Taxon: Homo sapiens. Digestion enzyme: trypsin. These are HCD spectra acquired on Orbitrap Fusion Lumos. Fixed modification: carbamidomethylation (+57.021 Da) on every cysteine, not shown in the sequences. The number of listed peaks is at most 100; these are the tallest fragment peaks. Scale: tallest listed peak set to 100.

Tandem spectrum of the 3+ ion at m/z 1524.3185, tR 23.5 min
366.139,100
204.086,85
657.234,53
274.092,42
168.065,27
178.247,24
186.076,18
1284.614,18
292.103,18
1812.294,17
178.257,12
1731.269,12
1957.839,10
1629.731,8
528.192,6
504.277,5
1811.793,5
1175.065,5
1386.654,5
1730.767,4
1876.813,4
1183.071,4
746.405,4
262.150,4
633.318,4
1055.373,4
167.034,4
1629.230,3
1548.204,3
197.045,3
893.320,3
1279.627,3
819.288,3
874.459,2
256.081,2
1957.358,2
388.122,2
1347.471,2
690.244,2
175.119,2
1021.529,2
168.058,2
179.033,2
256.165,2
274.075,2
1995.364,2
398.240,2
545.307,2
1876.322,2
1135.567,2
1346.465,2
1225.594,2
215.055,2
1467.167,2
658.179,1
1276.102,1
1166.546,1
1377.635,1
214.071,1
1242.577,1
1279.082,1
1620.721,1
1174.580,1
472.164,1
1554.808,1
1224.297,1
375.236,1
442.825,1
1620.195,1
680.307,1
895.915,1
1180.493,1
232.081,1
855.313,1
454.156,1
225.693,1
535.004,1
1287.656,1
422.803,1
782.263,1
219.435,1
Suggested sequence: AALAAFNAQNN[Glycan:HexNAc4Hex5NeuAc2]GSNFQLEEISR via the M+1 peak, 0.90
Molecular formula: C185H293N37O96
Intensity explained: 71%
Observed mass: 4569.934 Da (M+1 peak)
Order not fixed by the main ion series: A1-L3, N7-N11, G12-S13
Peak assignments:
- 168.065: HexNAc-2H2O
- 175.119: y1
- 186.076: HexNAc-H2O
- 204.086: HexNAc
- 256.165: b3
- 262.150: y2
- 274.092: NeuAc-H2O
- 292.103: NeuAc
- 366.139: HexHexNAc
- 375.236: y3
- 398.240: b5
- 504.277: y4
- 528.192: Hex2HexNAc
- 545.307: b6
- 633.318: y5
- 657.234: HexHexNAcNeuAc
- 746.405: y6
- 874.459: y7
- 1021.529: y8
- 1135.567: y9
- 1183.071: Y0++
- 1279.627: y11
- 1284.614: Y1++
- 1467.167: Y3++
- 1548.204: Y4++
- 1629.230: Y5++
- 1629.731: Y5++ isotope